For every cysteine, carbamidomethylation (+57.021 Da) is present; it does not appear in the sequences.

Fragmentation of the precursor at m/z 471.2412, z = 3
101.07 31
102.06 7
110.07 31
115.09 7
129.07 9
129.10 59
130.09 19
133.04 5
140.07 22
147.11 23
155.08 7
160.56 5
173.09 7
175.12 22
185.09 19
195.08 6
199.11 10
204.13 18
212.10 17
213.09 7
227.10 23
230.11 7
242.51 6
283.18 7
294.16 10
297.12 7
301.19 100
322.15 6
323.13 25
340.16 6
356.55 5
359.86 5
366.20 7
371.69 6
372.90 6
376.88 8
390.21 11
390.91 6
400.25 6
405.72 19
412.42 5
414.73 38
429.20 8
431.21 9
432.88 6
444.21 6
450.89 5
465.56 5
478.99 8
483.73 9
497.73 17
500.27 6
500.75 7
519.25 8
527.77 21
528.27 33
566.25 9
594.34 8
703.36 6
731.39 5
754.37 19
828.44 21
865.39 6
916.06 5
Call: QTQPQ[+0.9840]PHGHVPGK - almost certain
Modifications: deamidation on Q5
Precursor mass error: +1.0 ppm
Bonds covered: 9 of 12
From protein: IQ domain-containing protein N (IQCN, Q9H0B3)
Organism: Homo sapiens
Peak assignments: 101.07 -> a1+; 110.07 -> imm H; 129.10 -> y1-H2O+; 130.09 -> y1-NH3+; 147.11 -> y1+; 155.08 -> internal PG; 199.11 -> internal PQ[+0.9840]-CO; 204.13 -> y2+; 212.10 -> b2-H2O+; 213.09 -> b2-NH3+; 227.10 -> internal PQ[+0.9840]; 230.11 -> b2+; 283.18 -> y3-H2O+; 294.16 -> internal GHV; 301.19 -> y3+; 340.16 -> b3-H2O+; 366.20 -> y7++; 400.25 -> y4+; 414.73 -> y8++; 429.20 -> b8-H2O++; 465.56 -> parent-NH3+++; 497.73 -> b9-H2O++; 527.77 -> y10++; 566.25 -> b5-H2O+; 594.34 -> y6+; 731.39 -> y7+; 828.44 -> y8+

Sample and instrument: The sample was sourced from Homo sapiens. Sample details: material: ejaculated spermatozoa. The proteins had been digested by trypsin. Fragmentation = HCD.